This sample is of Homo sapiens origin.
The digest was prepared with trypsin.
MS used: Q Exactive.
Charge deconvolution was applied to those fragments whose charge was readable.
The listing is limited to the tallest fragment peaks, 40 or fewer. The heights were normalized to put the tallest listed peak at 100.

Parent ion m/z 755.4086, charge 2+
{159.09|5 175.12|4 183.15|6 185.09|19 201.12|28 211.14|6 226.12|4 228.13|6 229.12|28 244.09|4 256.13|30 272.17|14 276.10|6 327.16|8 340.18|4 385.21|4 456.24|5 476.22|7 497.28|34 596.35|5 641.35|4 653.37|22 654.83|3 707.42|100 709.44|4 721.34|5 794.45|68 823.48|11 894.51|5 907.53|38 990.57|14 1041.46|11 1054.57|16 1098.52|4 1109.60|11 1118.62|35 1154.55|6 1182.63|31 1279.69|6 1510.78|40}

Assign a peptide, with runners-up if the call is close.
DLVGAM[Oxidation]LSPLPQPR
Match confidence: high, 99%

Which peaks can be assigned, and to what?
175.12 y(1), 272.17 y(2), 497.28 y(4), 707.42 y(6), 794.45 y(7), 907.53 y(8), 1054.57 y(9), 1182.63 y(11), 641.35 y(12)(2+), 229.12 b(2), 385.21 b(4), 456.24 b(5), 990.57 y(9)-64, 1118.62 y(11)-64, 201.12 a(2), 183.15 internal-PL-28, 185.09 internal-SP, 211.14 internal-PL, 226.12 internal-PQ, 228.13 internal-VGA, 276.10 internal-GAM[Oxidation]

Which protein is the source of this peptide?
Serine/threonine-protein kinase/endoribonuclease IRE2 (ERN2, Q76MJ5), residues 756 to 769.

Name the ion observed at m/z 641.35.
The m/z 641.35 peak is y(12)(2+), meaning the last 12 residues (VGAMLSPLPQPR), charge 2+.

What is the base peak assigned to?
At m/z 707.42 the ion is y(6), which denotes the last 6 residues (PLPQPR), charge 1+.

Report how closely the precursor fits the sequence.
Using the theoretical m/z of 755.4083, one obtains an error of +0.4 ppm.